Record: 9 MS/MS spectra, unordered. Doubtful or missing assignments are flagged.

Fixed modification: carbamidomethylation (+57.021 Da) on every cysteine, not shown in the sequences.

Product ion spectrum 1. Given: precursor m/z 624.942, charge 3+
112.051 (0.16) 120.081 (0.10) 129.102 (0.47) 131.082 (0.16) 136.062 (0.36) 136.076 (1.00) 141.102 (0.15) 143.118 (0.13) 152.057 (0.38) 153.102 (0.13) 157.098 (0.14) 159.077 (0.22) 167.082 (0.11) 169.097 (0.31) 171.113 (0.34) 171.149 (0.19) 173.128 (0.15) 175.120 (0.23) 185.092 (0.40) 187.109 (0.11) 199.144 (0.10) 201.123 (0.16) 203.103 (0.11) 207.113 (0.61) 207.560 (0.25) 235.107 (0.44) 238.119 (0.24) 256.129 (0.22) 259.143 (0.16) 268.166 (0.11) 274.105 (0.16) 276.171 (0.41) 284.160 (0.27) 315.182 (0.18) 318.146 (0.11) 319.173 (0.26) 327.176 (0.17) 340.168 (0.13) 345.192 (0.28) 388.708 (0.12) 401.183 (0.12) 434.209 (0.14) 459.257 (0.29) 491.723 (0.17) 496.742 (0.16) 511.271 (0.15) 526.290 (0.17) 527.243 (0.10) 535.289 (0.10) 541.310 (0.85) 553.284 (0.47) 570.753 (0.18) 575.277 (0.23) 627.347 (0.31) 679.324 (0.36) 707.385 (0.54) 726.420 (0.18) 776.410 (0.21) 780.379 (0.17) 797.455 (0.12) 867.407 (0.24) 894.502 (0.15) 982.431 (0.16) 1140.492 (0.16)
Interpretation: YATTVVSADSTGS(+79.97)PHGSR (99%)
PTMs: phosphorylation on S13
Monoisotopic mass: 1871.8051 Da
Share of listed intensity explained: 33%
Stretches of unproven order: Y1-A2, T3-S13, P14-H15, G16-S17
Annotated peaks:
mz,ion
136.076,imm(Y)
175.120,y1
207.113,a2
235.107,b2
274.105,SAD internal
318.146,b3-H2O
319.173,y3
340.168,y7-H3PO4(2+)
434.209,y9-H3PO4(2+)
491.723,y10-H3PO4(2+)
527.243,y11-H3PO4(2+)
553.284,y5
570.753,y12-H3PO4(2+)
679.324,y7-H3PO4
780.379,y8-H3PO4
867.407,y9-H3PO4
982.431,y10-H3PO4
1140.492,y12-H3PO4

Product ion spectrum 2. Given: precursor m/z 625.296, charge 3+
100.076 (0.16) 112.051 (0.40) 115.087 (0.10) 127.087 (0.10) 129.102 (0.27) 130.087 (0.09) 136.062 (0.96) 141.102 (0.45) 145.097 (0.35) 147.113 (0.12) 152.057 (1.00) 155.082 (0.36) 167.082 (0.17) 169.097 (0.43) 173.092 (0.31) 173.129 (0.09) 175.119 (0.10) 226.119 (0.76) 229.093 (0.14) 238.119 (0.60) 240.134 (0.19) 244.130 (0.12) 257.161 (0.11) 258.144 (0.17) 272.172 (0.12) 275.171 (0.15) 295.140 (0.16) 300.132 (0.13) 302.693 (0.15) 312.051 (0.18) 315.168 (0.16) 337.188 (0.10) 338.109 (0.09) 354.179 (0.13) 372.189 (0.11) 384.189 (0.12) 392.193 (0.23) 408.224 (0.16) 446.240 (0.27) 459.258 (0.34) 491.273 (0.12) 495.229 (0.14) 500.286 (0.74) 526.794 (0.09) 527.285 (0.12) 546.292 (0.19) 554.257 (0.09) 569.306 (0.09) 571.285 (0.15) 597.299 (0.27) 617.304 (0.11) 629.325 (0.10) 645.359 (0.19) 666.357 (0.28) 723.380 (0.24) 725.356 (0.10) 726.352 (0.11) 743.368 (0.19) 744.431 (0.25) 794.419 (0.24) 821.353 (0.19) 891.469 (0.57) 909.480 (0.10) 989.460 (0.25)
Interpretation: ATAASLNNAAPAGPS(+79.97)PQQK (99%)
PTMs: phosphorylation on S15
Monoisotopic mass: 1872.8731 Da
Share of listed intensity explained: 54%
Stretches of unproven order: A1-T2, S5-N7, P11-A12, G13-S15, P16-Q17
Annotated peaks:
mz,ion
129.102,y1-H2O
130.087,y1-NH3
141.102,AP-CO internal
145.097,a2
147.113,y1
155.082,b2-H2O
169.097,AP internal
173.092,b2
226.119,b3-H2O
229.093,NN internal
240.134,AAP internal
244.130,b3
257.161,y2-H2O
258.144,y2-NH3
275.171,y2
300.132,NNA internal
315.168,b4
354.179,PQQ internal
384.189,b5-H2O
446.240,y9-H3PO4(2+)
495.229,y9(2+)
500.286,y4
569.306,y5-H3PO4
629.325,b7
666.357,y6-H3PO4
723.380,y7-H3PO4
725.356,b8-H2O
726.352,b8-NH3
743.368,b8
794.419,y8-H3PO4
821.353,y7
891.469,y9-H3PO4
989.460,y9

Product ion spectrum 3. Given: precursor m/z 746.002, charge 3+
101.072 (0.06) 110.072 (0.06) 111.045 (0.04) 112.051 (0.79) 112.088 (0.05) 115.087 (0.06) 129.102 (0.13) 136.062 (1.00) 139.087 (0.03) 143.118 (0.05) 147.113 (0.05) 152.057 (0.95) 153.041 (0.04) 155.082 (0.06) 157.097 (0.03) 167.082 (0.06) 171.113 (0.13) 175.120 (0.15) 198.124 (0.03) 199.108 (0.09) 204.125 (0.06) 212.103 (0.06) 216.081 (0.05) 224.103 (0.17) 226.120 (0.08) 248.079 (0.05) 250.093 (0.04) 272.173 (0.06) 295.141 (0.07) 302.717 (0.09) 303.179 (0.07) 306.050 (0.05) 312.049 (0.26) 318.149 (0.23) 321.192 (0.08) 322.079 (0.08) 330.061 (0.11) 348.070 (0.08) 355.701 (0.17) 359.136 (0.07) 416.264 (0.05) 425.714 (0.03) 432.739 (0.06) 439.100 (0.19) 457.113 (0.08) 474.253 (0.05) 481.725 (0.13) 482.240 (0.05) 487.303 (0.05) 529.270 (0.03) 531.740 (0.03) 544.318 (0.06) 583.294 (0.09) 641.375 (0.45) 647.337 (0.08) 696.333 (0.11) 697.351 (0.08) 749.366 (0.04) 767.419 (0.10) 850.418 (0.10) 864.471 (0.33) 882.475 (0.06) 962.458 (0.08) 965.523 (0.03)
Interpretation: TPNNRPTS(+79.97)PQTPGS(+79.97)PGALQR (80%) / TPNNRPT(+79.97)SPQTPGS(+79.97)PGALQR (15%)
The doubt is over which residue is modified.
Annotated peaks (top candidate):
mz,ion
101.072,imm(Q)
112.088,imm(R-NH3)
171.113,a2
175.120,y1
199.108,b2
226.120,PGA internal
295.141,b3-H2O
303.179,y2
321.192,y6(2+)
322.079,PGS(+79.97) internal
355.701,y7-H3PO4(2+)
416.264,y3
425.714,b8-H3PO4(2+)
432.739,y9-H3PO4(2+)
481.725,y9(2+)
487.303,y4
544.318,y5
583.294,b5
641.375,y6
767.419,y8-H3PO4
850.418,b8-H3PO4
864.471,y9-H3PO4
962.458,y9
965.523,y10-H3PO4

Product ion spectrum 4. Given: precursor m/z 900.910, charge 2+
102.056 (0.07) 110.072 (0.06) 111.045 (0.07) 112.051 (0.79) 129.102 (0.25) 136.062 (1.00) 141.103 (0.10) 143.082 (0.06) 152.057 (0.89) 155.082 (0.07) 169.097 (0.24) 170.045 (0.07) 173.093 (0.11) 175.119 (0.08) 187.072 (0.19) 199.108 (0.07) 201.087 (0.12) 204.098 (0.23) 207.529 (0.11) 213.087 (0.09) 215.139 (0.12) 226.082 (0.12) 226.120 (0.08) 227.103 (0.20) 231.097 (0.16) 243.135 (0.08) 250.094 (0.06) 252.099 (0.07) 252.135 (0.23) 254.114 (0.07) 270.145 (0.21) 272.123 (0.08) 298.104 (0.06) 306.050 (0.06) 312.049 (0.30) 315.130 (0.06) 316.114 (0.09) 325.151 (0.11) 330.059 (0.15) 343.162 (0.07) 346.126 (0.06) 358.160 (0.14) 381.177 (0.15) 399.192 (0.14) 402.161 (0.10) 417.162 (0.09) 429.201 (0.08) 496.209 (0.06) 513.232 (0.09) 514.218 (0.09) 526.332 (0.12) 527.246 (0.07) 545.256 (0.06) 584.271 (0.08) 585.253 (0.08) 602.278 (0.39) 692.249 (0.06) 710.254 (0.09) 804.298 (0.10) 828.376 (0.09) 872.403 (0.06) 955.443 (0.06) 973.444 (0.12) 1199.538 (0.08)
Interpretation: LEDAKDEATPEPATENA (90%)
PTMs: none
Monoisotopic mass: 1799.8061 Da
Share of listed intensity explained: 28%
Stretches of unproven order: L1-E2, K5-A8, P10-E11, P12-E15, N16-A17
Annotated peaks:
mz,ion
102.056,imm(E)
187.072,y2-NH3
204.098,y2
215.139,a2
243.135,b2
252.135,ATP-H2O internal
270.145,ATP internal
315.130,y3-H2O
316.114,y3-NH3
358.160,b3
417.162,y4-NH3
429.201,b4
513.232,PATEN internal
527.246,b10-NH3(2+)
584.271,y6-H2O
585.253,y6-NH3
602.278,y6
828.376,y8
872.403,b8
955.443,b9-H2O
973.444,b9
1199.538,b11

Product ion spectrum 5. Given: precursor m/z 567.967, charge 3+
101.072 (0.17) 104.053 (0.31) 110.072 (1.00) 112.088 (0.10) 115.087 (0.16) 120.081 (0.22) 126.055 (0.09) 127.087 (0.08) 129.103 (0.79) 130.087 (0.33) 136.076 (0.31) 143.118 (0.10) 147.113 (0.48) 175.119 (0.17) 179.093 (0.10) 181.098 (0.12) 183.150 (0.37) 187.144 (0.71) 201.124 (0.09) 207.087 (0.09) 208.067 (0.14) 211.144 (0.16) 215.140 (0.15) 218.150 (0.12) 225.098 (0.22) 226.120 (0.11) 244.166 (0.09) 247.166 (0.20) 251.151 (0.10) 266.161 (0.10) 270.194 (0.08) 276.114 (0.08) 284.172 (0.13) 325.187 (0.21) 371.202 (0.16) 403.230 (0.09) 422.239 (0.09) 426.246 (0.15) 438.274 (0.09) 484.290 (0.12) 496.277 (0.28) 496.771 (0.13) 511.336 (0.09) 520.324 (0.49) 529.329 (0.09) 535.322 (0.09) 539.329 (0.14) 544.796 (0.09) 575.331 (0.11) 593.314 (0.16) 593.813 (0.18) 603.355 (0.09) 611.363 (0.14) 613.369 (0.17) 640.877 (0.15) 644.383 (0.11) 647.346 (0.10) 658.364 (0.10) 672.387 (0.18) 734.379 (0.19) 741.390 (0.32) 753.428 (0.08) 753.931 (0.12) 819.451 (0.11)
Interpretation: PPINLHIHS(+79.97)PINAAK (99%)
PTMs: phosphorylation on S9
Monoisotopic mass: 1700.8763 Da
Share of listed intensity explained: 38%
Stretches of unproven order: P1-N4, I7-S9, P10-I11, N12-A13
Annotated peaks:
mz,ion
110.072,imm(H)
129.103,y1-H2O
130.087,y1-NH3
147.113,y1
201.124,y2-NH3
218.150,y2
325.187,PIN internal
403.230,y4
422.239,b4
438.274,PINL internal
496.277,b9-H3PO4(2+)
535.322,b5
544.796,b10-H3PO4(2+)
575.331,PINLH internal
613.369,y6
658.364,b12-H3PO4(2+)
672.387,b6
753.931,y14-H3PO4(2+)
819.451,y8-H3PO4

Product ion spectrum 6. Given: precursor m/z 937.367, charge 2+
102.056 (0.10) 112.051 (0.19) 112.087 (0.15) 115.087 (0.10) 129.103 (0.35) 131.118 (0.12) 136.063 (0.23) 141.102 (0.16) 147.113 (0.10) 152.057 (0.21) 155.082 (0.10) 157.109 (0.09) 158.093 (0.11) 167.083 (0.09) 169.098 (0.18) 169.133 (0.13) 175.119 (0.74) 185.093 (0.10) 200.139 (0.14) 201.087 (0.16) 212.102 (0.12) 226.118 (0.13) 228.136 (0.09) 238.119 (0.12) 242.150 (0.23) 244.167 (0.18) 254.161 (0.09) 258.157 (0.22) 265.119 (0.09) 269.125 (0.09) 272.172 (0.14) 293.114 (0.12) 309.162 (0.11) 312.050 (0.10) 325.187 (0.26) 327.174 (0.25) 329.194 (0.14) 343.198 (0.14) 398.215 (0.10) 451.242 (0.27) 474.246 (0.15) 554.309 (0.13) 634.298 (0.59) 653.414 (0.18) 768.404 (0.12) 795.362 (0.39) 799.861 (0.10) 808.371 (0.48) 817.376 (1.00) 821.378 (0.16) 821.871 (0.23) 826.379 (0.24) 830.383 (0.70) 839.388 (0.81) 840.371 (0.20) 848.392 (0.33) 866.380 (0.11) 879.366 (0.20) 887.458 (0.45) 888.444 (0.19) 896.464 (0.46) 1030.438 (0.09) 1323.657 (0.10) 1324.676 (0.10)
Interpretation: RTS(+79.97)FGVTS(+79.97)EDMAQER (55%) / RTS(+79.97)FGVT(+79.97)SEDMAQER (25%)
The doubt is over which residue is modified.
Annotated peaks (top candidate):
mz,ion
102.056,imm(E)
112.087,imm(R-NH3)
157.109,y1-H2O
158.093,y1-NH3
175.119,y1
258.157,b2
327.174,b3-H3PO4
474.246,b4-H3PO4
634.298,y5

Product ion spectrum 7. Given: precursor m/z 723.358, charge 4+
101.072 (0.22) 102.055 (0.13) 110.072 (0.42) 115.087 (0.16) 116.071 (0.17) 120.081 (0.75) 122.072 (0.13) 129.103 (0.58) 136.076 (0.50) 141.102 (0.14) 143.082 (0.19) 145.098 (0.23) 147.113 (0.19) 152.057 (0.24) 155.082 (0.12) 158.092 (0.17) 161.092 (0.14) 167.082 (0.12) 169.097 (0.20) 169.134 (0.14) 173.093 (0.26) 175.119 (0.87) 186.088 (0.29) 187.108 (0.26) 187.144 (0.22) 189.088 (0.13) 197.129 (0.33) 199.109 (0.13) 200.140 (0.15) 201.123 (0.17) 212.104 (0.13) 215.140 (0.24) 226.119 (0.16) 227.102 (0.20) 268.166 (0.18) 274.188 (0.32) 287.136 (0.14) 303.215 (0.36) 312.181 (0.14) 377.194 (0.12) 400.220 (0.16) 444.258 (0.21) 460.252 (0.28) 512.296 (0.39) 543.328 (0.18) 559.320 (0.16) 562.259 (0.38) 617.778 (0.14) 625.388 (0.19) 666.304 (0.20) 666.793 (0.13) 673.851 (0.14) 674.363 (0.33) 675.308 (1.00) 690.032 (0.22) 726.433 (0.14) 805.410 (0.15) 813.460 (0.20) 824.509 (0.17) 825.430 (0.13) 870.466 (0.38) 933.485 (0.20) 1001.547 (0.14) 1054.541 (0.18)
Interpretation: LTANLTAGGGAGS(+79.97)PPRQPYSTSTISLHR (90%)
PTMs: phosphorylation on S13
Monoisotopic mass: 2889.4134 Da
Share of listed intensity explained: 37%
Stretches of unproven order: L1-T2, A3-N4, L5-S13, P14-Y19, S20-T21, S25-L26
Annotated peaks:
mz,ion
101.072,imm(Q)
110.072,imm(H)
136.076,imm(Y)
158.092,y1-NH3
175.119,y1
186.088,AGG internal
187.144,a2
197.129,b2-H2O
215.140,b2
268.166,b3-H2O
287.136,TAN internal
312.181,y2
400.220,b4
512.296,y4
625.388,y5
726.433,y6
813.460,y7
870.466,y15(2+)
933.485,y17-H3PO4(2+)
1001.547,y9
1054.541,y21-H3PO4(2+)

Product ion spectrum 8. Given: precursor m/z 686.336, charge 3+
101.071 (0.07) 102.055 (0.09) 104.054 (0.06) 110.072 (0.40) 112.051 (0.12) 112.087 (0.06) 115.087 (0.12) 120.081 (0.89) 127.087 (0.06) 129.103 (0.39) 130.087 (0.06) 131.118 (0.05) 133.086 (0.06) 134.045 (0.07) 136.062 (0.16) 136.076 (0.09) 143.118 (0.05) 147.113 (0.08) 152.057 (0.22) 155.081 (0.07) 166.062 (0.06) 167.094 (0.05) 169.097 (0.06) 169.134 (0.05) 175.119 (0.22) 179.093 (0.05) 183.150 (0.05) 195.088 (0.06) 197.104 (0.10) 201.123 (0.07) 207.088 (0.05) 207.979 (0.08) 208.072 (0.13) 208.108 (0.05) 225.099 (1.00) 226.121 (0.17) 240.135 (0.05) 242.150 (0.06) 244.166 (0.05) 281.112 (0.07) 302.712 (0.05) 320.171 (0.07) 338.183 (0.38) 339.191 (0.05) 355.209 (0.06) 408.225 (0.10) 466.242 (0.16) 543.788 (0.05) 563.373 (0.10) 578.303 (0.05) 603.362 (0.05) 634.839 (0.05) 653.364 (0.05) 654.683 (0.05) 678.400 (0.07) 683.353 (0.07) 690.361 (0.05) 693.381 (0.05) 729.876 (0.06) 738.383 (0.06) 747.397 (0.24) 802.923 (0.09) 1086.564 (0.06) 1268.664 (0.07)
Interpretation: no reliable match

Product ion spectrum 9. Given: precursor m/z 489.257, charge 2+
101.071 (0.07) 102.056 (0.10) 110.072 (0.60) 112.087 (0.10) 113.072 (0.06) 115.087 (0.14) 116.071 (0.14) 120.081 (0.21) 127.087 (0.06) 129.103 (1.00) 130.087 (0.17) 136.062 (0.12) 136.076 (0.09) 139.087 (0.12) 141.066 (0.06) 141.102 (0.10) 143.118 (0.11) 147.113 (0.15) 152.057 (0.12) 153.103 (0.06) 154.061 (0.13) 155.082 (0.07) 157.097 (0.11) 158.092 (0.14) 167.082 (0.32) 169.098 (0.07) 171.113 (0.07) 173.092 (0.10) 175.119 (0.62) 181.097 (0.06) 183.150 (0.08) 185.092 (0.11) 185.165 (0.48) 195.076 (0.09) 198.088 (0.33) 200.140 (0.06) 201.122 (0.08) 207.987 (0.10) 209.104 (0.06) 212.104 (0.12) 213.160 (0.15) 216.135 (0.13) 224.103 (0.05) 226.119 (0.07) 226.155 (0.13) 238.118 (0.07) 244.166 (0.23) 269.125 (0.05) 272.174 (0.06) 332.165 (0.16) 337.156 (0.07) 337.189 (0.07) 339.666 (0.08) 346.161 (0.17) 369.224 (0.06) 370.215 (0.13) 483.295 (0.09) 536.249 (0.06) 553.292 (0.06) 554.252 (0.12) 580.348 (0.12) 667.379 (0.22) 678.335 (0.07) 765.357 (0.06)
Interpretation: LVSPLGS(+79.97)PK (99%)
PTMs: phosphorylation on S7
Monoisotopic mass: 976.4994 Da
Share of listed intensity explained: 31%
Stretches of unproven order: L1-V2, P4-S7
Annotated peaks:
mz,ion
129.103,y1-H2O
130.087,y1-NH3
147.113,y1
185.165,a2
213.160,b2
226.155,y2-H2O
244.166,y2
339.666,y6(2+)
483.295,y5-H3PO4
580.348,y6-H3PO4
667.379,y7-H3PO4
765.357,y7

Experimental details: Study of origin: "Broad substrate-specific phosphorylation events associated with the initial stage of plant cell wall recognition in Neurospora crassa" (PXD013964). Derived from Neurospora crassa. Protease used: trypsin. MS instrument: Q Exactive.